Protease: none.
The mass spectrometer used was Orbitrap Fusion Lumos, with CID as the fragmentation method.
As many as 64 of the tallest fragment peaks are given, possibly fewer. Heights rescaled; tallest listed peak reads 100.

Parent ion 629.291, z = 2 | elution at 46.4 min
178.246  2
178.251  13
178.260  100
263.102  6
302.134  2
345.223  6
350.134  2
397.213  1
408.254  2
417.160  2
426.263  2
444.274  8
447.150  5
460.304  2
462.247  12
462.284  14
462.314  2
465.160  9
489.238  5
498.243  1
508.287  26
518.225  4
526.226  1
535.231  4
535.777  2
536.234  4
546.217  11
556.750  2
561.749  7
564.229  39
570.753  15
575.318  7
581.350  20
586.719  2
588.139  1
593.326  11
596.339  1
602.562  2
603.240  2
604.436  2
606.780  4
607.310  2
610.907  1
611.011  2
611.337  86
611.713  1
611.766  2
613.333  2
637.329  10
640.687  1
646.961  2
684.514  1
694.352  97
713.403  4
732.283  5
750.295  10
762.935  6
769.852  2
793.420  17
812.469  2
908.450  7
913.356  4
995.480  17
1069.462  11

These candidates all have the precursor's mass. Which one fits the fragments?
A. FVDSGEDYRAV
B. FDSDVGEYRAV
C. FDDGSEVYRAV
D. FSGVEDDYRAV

It's B: FDSDVGEYRAV. Count of matched b and y ions: 7 for A, 18 for B, 10 for C and 7 for D.

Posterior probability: 99%
Peak identities:
694.352 → y6
564.229 → b5
508.287 → y4
995.480 → y9
793.420 → y7
570.753 → b10²⁺
1069.462 → b9
546.217 → b5-H2O
750.295 → b7
637.329 → y5
465.160 → b4
561.749 → b10-H2O²⁺
908.450 → y8
263.102 → b2
345.223 → y3
732.283 → b7-H2O
447.150 → b4-H2O
489.238 → y9-H2O²⁺
536.234 → a5
913.356 → b8
535.231 → b9²⁺
350.134 → b3
603.240 → b6-H2O
417.160 → internal-DSDV
302.134 → internal-SDV
526.226 → b9-H2O²⁺
498.243 → y9²⁺
397.213 → y7²⁺